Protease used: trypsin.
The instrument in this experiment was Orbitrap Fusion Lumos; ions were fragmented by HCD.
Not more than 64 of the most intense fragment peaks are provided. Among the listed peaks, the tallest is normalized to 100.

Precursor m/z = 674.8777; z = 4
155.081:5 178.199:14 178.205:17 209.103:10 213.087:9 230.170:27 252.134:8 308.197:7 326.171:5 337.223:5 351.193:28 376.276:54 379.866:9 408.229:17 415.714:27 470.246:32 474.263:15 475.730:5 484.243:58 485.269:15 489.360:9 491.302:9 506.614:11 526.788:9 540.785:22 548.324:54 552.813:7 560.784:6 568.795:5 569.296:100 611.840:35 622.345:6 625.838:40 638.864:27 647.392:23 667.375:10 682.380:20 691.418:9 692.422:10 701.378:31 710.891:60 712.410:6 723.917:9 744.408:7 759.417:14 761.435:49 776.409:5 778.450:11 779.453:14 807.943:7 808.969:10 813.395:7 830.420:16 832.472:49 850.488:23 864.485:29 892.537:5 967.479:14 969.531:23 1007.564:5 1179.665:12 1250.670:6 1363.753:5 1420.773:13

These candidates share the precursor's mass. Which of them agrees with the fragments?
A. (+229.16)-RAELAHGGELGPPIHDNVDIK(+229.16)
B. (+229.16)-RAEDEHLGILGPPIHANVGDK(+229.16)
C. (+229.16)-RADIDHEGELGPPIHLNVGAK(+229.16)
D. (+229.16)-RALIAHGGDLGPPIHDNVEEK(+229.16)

Option: B; peptide: (+229.16)-RAEDEHLGILGPPIHANVGDK(+229.16). Matched b and y fragment ions: 2 for A, 34 for B, 1 for C and 1 for D.

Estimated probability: 0.99
Marked peaks: 155.081 is internal GP, 209.103 is internal HA, 230.170 is intact tag, 252.134 is internal GPP, 308.197 is internal PPI, 351.193 is b4++, 376.276 is y1, 379.866 is b8+++, 408.229 is y6-NH3++, 415.714 is b5++, 474.263 is b11+++, 475.730 is b6-NH3++, 484.243 is b6++, 485.269 is y7++, 491.302 is y2, 506.614 is b12+++, 540.785 is b7++, 548.324 is y3, 560.784 is b8-NH3++, 569.296 is b8++, 622.345 is b15+++, 625.838 is b9++, 638.864 is y10++, 647.392 is y4, 667.375 is y11++, 682.380 is b10++, 701.378 is b4, 710.891 is b11++, 723.917 is y12++, 744.408 is y5-NH3, 759.417 is b12++, 761.435 is y5, 807.943 is b13++, 808.969 is y14++, 813.395 is b5-NH3, 830.420 is b5, 832.472 is y6, 864.485 is b14++, 967.479 is b6, 969.531 is y7, 1179.665 is y9, 1250.670 is b9, 1363.753 is b10, 1420.773 is b11